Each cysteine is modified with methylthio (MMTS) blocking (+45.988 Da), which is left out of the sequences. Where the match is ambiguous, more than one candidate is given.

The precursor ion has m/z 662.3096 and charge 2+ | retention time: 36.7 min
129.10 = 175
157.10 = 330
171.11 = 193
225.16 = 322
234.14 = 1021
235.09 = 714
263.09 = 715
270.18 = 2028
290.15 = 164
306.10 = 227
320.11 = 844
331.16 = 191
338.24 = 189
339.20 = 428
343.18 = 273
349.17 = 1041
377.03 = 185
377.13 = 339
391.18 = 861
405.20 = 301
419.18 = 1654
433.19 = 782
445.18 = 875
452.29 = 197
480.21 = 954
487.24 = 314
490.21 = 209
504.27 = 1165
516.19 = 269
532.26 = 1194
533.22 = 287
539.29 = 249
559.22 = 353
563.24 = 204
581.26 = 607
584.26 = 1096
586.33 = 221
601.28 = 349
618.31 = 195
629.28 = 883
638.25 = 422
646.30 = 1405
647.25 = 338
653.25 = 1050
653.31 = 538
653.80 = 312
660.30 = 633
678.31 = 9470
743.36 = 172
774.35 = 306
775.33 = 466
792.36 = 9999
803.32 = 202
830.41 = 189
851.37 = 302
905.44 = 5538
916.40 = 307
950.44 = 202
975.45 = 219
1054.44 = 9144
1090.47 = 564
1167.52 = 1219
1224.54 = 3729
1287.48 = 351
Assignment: VGLCINPTMDSK 99%
PTMs: only the fixed ones | Molecular formula: C54H94N14O18S3 | Cleavages seen: 10 of 11 | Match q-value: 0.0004 | From protein: Carbamoyl phosphate synthase arginine-specific large chain (Tb05.6E7.720, Q57U86) | Residues: 1465-1476 | Taxon: Trypanosoma brucei | Observed mass: 1322.605 Da | Residues the ladder does not order: S11-K12
Peak identities:
234.14 y2
349.17 y3
480.21 y4
581.26 y5
678.31 y6
792.36 y7
905.44 y8
1054.44 y9
1167.52 y10
584.26 y10^2
1224.54 y11
157.10 b2
270.18 b3
419.18 b4
532.26 b5
646.30 b6
743.36 b7
975.45 b9
1090.47 b10
331.16 y3-H2O
563.24 y5-H2O
660.30 y6-H2O
774.35 y7-H2O
775.33 y7-NH3
629.28 b6-NH3
129.10 a2
391.18 a4
504.27 a5
618.31 a6
653.31 p-H2O^2
653.80 p-NH3^2
171.11 internal-GL
235.09 internal-LC-CO
263.09 internal-LC
320.11 internal-GLC
377.13 internal-CIN
433.19 internal-GLCI
445.18 internal-PTMD
490.21 internal-LCIN

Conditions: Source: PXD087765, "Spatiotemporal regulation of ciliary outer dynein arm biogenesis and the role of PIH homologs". The sample was taken from Trypanosoma brucei. The study examines how PIH proteins, acting as cytoplasmic assembly factors, contribute to outer dynein arm assembly in Trypanosoma brucei. Proximity labelling (BioID) of four PIH proteins was performed, and cytosolic outer dynein arm complexes were pulled down via YFP-tagged intermediate chain IC1 from wild-type and PIH1D1 RNAi-depleted cells (72 h induction) to identify interactors. Sample conditions: genotype: PIH1D1 RNAi knockdown. Proteins were cut into peptides with trypsin. For these measurements the instrument was TripleTOF 5600.